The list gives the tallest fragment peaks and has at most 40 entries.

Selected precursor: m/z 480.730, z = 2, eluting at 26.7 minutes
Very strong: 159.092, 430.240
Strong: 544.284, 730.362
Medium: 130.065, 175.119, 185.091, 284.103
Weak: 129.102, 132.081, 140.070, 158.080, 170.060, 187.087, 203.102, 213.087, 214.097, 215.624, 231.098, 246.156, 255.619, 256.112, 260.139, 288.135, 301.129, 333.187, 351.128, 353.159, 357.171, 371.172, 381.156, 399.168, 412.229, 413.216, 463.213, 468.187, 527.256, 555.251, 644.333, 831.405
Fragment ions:
175.119  y1
246.156  y2
333.187  y3
430.240  y4
215.624  y4++
544.284  y5
730.362  y6
831.405  y7
231.098  b2
412.229  y4-H2O
413.216  y4-NH3
527.256  y5-NH3
357.171  y6-NH3++
213.087  b2-H2O
399.168  b3-H2O
203.102  a2
185.091  internal-PS
260.139  internal-TW-CO
288.135  internal-TW
301.129  internal-WN
159.092  imm W
Top candidate: ETWNPSAR, 99%
Modifications: none
Elemental formula: C41H61N13O14
Monoisotopic mass: 959.4461 Da
Bonds covered: 7 of 7
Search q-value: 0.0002
Protein match: Prothrombin (f2, A0A8C4GZK5)
Protein's organism: Dicentrarchus labrax
Precursor neutral mass: 959.445 Da
Order not fixed by the main ion series: none

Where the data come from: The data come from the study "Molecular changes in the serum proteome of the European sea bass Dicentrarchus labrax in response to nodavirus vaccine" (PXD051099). Material from Dicentrarchus labrax was analysed. The proteins underwent trypsin digestion. The mass spectrometer was Orbitrap Exploris 480.